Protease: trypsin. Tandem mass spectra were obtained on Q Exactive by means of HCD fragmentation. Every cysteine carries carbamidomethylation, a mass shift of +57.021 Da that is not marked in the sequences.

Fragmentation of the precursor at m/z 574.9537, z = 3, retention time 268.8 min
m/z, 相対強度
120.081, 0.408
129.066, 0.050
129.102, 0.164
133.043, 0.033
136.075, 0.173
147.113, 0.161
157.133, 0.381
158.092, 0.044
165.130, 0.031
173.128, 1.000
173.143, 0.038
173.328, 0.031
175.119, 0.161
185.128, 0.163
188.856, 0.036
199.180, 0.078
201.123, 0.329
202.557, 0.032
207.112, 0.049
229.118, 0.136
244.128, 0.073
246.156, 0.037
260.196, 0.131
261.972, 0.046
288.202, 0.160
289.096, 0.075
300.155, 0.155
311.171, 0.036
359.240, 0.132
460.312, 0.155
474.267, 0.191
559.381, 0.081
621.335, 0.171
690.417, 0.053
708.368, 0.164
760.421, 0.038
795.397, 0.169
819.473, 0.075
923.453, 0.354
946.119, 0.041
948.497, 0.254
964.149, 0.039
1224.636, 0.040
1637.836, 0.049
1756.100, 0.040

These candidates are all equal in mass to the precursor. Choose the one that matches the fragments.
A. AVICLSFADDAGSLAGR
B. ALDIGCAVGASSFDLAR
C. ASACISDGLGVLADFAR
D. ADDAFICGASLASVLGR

The answer is B. Ion matches (b and y): 1 for A, 11 for B, 2 for C and 1 for D.

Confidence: 0.99
Annotated peaks: Imm-F at 120.081; a(2) at 157.133; y(9) at 923.453; int. LD-CO at 201.123; y(4) at 474.267; y(5) at 621.335; y(7) at 795.397; y(6) at 708.368; b(2) at 185.128; y(1) at 175.119; b(3) at 300.155; int. LD at 229.118; y(3) at 359.240; int. GCA at 289.096; int. GA at 129.066; y(1)-NH3 at 158.092; y(2) at 246.156; y(5)++ at 311.171; Imm-C(cam) at 133.043